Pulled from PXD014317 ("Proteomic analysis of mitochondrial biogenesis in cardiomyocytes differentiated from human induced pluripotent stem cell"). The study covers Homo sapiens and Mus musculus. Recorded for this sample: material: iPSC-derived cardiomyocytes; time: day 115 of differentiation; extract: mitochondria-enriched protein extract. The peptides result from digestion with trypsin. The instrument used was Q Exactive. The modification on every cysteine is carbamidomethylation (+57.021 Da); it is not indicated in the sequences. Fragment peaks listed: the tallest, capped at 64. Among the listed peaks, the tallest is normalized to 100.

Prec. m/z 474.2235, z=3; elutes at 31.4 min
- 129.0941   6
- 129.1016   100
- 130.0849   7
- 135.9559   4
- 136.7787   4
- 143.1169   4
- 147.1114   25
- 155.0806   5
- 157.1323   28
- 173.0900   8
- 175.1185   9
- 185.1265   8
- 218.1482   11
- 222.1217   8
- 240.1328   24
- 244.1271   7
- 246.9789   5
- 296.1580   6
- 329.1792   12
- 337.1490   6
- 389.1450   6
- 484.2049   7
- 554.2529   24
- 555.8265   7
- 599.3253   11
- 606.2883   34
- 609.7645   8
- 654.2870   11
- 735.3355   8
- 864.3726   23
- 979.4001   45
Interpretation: LAEKDEEMEQAK
Estimated confidence: firm
Modifications: none
Calculated mass: 1419.6552 Da
Matched intensity: 77%
Cleavages seen: 9 of 11
Fragment ions: y1-H2O (129.1016), y1-NH3 (130.0849), y1 (147.1114), a2 (157.1323), b2 (185.1265), y2 (218.1482), internal KD (244.1271), b3-H2O (296.1580), y3-NH3 (329.1792), internal MEQ (389.1450), y9++ (554.2529), y5 (606.2883), y10-H2O++ (609.7645), y11++ (654.2870), y6 (735.3355), y7 (864.3726), y8 (979.4001)